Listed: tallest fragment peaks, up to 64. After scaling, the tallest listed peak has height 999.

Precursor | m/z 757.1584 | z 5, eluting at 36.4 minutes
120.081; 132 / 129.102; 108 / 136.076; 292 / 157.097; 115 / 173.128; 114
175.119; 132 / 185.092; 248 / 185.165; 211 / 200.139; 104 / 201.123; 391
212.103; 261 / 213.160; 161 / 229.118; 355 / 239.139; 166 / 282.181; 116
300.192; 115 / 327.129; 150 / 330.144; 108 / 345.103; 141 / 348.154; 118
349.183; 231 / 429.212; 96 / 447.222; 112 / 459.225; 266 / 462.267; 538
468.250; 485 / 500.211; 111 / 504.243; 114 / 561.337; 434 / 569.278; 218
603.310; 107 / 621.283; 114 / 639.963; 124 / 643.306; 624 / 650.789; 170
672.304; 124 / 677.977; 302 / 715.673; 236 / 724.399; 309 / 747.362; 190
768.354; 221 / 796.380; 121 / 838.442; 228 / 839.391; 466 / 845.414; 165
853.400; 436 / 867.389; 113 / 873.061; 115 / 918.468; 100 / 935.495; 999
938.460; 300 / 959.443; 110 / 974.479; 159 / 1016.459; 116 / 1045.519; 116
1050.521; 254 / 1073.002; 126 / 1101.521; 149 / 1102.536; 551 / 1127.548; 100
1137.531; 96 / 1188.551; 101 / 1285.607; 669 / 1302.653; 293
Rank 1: [+27.9949]-HGGYKPSDEHKTDLNPDNLQGGDDLDPNYVLSSR (prob. 0.30); or something unlisted (prob. 0.70)
Observed mass: 3780.756 Da
Fragment assignments: 175.119 -> y1; 349.183 -> y3; 462.267 -> y4; 561.337 -> y5; 724.399 -> y6; 838.442 -> y7; 935.495 -> y8; 468.250 -> y8^2; 1050.521 -> y9; 500.211 -> b9^2; 918.468 -> y8-NH3; 282.181 -> internal VLS-H2O; 300.192 -> internal VLS; 327.129 -> internal NPD; 345.103 -> internal GGDD; 136.076 -> Imm-Y

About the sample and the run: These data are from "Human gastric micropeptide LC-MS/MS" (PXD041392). Species sampled: Homo sapiens. Sample conditions: extract: 3-10 kDa ultrafiltration fraction. For digestion, trypsin was used. MS2 spectra: HCD, acquired on Orbitrap Fusion Lumos.